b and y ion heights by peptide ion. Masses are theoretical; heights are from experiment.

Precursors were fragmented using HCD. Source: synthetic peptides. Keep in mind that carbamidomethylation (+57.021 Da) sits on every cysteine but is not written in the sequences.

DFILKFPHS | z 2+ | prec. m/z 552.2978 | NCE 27
106.0499 1 y1
243.1088 24 y2
263.1026 100 b2
308.1661 2 y5^2
340.1616 46 y3
364.7081 7 y6^2
376.1867 66 b3
421.2502 52 y7^2
487.2299 35 y4
489.2708 13 b4
494.7844 28 y8^2
499.7766 46 b8^2
615.3250 58 y5
617.3657 3 b5
728.4090 90 y6
764.4341 10 b6
841.4930 31 y7
861.4869 14 b7

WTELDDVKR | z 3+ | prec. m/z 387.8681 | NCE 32
175.1190 72 y1
201.6448 97 y3^2
259.1583 19 y4^2
288.1343 3 b2
303.2139 100 y2
316.6718 21 y5^2
373.2138 28 y6^2
402.2823 61 y3
437.7351 6 y7^2
488.2589 4 y8^2
517.3093 58 y4
632.3362 87 y5
745.4203 63 y6
874.4629 7 y7

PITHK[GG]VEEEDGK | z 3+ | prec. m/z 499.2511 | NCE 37
147.1128 21 y1
204.1343 100 y2
211.1441 11 b2
225.1290 3 b4^2
312.1918 6 b3
319.1612 35 y3
346.1979 11 b5^2
395.7321 3 b6^2
448.2038 20 y4
449.2507 15 b4
460.2534 2 b7^2
524.7747 2 b8^2
577.2464 26 y5
592.7808 25 y9^2
643.3046 17 y10^2
691.3886 9 b5
699.8466 8 y11^2
706.2890 40 y6
790.4570 3 b6
805.3574 41 y7
1047.4952 21 y8
1184.5542 3 y9

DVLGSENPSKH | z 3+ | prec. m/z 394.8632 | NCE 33
156.0768 100 y1
215.1026 10 b2
234.6319 2 y4^2
284.1717 4 y2
291.6534 2 y5^2
371.2037 2 y3
399.6907 5 y7^2
428.2014 11 y8^2
468.2565 16 y4
484.7434 5 y9^2
582.2994 6 y5
711.3420 3 y6
798.3741 2 y7
855.3955 5 y8

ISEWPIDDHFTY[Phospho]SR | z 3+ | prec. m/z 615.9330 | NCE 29
175.1190 2 y1
201.1234 12 b2
560.7084 9 y8^2
606.2283 4 y4
617.2504 3 y9^2
665.7768 100 y10^2
753.2968 4 y5
758.8165 36 y11^2
823.3378 3 y12^2
866.8538 26 y13^2
890.3557 7 y6
1005.3826 7 y7
1120.4095 7 y8
1330.5464 14 y10

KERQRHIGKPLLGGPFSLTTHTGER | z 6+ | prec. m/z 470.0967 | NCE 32
175.1190 43 y1
181.0951 2 y3^2
231.6190 1 y4^2
258.1448 3 b2
267.7998 1 y7^3
300.1484 58 y5^2
304.1616 2 y2
305.4945 2 y8^3
334.5052 1 y9^3
349.7065 5 b5^2
350.6723 38 y6^2
361.1830 33 y3
378.5599 5 b9^3
401.1961 100 y7^2
410.9108 5 b10^3
415.8789 3 y11^3
448.6055 6 b11^3
457.7382 43 y8^2
462.2307 71 y4
474.7780 2 b7^2
486.3002 4 b12^3
501.2542 71 y9^2
503.2887 9 b8^2
524.3145 98 b14^3
556.6654 17 b15^3
567.3362 19 b9^2
574.7884 11 y10^2
599.2896 43 y5
605.6882 7 b16^3
615.8625 3 b10^2
634.6989 4 b17^3
672.4045 8 b11^2
700.3373 27 y6
728.9466 4 b12^2
757.4573 3 b13^2
785.9681 14 b14^2
801.3849 23 y7

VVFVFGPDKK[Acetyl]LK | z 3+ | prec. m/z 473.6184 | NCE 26
147.1128 2 y1
199.1441 14 b2
346.2125 2 b3
385.7422 3 y6^2
414.2529 5 y7^2
487.7871 31 y8^2
537.3213 14 y9^2
558.3973 2 y4
610.8555 100 y10^2
660.3897 19 y11^2
770.4771 6 y6
827.4985 10 y7
974.5670 15 y8
1073.6354 1 y9

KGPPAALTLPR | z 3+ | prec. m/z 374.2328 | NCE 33
136.5895 1 y2^2
175.1190 28 y1
186.1237 4 b2
190.6183 1 b4^2
272.1717 55 y2
283.1765 13 b3
380.2292 3 b4
385.2558 27 y3
451.2664 32 b5
468.2873 3 y9^2
486.3035 100 y4
522.3035 53 b6
599.3875 19 y5
635.3875 8 b7
670.4246 7 y6
736.4352 2 b8

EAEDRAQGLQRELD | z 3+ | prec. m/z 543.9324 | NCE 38
134.0448 44 y1
201.0870 13 b2
247.1288 11 y2
387.2112 2 y6^2
532.2725 33 y4
593.3204 44 y10^2
627.8129 8 b11^2
650.8339 65 y11^2
660.3311 100 y5
692.3342 3 b12^2
715.3552 88 y12^2
750.8737 35 y13^2
773.4152 19 y6
830.4366 63 y7
857.3748 3 b8
958.4952 5 y8
1029.5323 5 y9

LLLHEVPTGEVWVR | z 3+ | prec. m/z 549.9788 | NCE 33
175.1190 27 y1
227.1754 15 b2
230.6370 3 y3^2
274.1874 19 y2
280.1712 8 y4^2
303.6841 2 b5^2
353.2183 2 b6^2
401.7447 5 b7^2
452.2686 2 b8^2
460.2667 100 y3
472.2534 14 y8^2
477.3184 9 b4
480.7793 2 b9^2
559.3351 65 y4
606.3610 46 b5
654.8384 2 y11^2
688.3777 20 y5
705.4294 82 b6
745.3992 77 y6
846.4468 37 y7
903.5298 2 b8
943.4996 21 y8
960.5513 6 b9
1042.5680 2 y9
1089.5939 13 b10
1171.6106 3 y10
1188.6624 1 b11

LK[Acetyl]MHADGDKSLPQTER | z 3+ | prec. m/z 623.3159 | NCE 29
175.1190 5 y1
284.1969 24 b2
315.6639 25 y5^2
372.2060 2 y6^2
405.2092 4 y3
415.2374 4 b3
455.7080 1 b8^2
479.7694 5 y8^2
519.7555 5 b9^2
533.2678 6 y4
552.2963 5 b4
563.2715 21 b10^2
565.7936 8 y10^2
619.8135 14 b11^2
623.3071 97 y11^2
630.3206 100 y5
658.8257 11 y12^2
727.3552 19 y13^2
738.3604 9 b6
743.4046 12 y6
792.8754 35 y14^2
795.3818 1 b7
830.4366 23 y7
877.9282 7 y15^2
910.4088 14 b8
958.5316 2 y8
1038.5037 5 b9
1125.5358 2 b10
1130.5801 2 y10
1238.6198 3 b11
1245.6069 2 y11

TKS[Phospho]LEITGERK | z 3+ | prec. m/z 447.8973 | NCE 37
147.1128 10 y1
230.1499 22 b2
245.1426 4 y4^2
295.6665 8 y5^2
303.2139 13 y2
320.1411 4 b5^2
432.2565 9 y3
489.2780 72 y4
590.3256 100 y5
639.2750 8 b5
703.4097 22 y6
832.4523 6 y7

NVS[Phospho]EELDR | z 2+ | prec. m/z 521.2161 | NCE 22
175.1190 8 y1
214.1186 43 b2
290.1459 7 y2
381.1170 5 b3
403.2299 8 y3
464.1946 16 y7^2
532.2725 14 y4
639.2021 3 b5
661.3151 15 y5
828.3135 100 y6